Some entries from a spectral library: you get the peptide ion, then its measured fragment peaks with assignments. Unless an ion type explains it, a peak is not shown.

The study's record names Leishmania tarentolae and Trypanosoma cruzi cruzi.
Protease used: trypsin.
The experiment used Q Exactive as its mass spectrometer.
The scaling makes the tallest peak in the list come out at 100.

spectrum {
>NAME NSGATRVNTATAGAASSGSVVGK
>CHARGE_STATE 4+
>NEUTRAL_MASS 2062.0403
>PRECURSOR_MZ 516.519
m/e | intensity | Ion
145.097 | 19 | internal AT-CO
147.113 | 19 | y1
173.092 | 20 | internal AT
174.087 | 41 | a2
186.125 | 15 | y2-H2O
202.081 | 27 | b2
204.134 | 52 | y2
230.114 | 22 | internal GAT
259.102 | 20 | b3
303.202 | 53 | y3
351.692 | 13 | y8-H2O 2+
451.226 | 31 | b9 2+
477.745 | 14 | b10-H2O 2+
528.266 | 46 | b11-H2O 2+
537.274 | 19 | b11 2+
537.775 | 22 | y13-NH3 2+
546.326 | 94 | y6
564.283 | 25 | b12-NH3 2+
592.293 | 21 | b13-H2O 2+
592.793 | 33 | b13-NH3 2+
601.300 | 48 | b13 2+
633.357 | 65 | y7
686.350 | 16 | b7
720.387 | 100 | y8
791.422 | 18 | y9
973.495 | 15 | y12-NH3
1201.600 | 16 | b13
}
Match confidence: 0.99

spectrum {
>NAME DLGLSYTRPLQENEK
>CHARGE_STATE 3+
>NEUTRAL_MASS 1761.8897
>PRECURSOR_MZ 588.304
m/e | intensity | Ion
129.102 | 12 | y1-H2O
130.086 | 8 | y1-NH3
136.076 | 8 | Imm-Y
143.118 | 13 | internal LG-CO
147.113 | 13 | y1
171.113 | 4 | internal LG
201.123 | 100 | a2
229.118 | 22 | b2
258.145 | 12 | a3
276.156 | 7 | y2
286.139 | 20 | b3
390.197 | 8 | y3
508.250 | 5 | internal SYTR
519.234 | 5 | y4
682.841 | 22 | y11 2+
767.896 | 35 | y13 2+
768.397 | 56 | y13 2+ isotope
857.442 | 5 | y7
1260.620 | 5 | y10-NH3
}
Match confidence: 0.99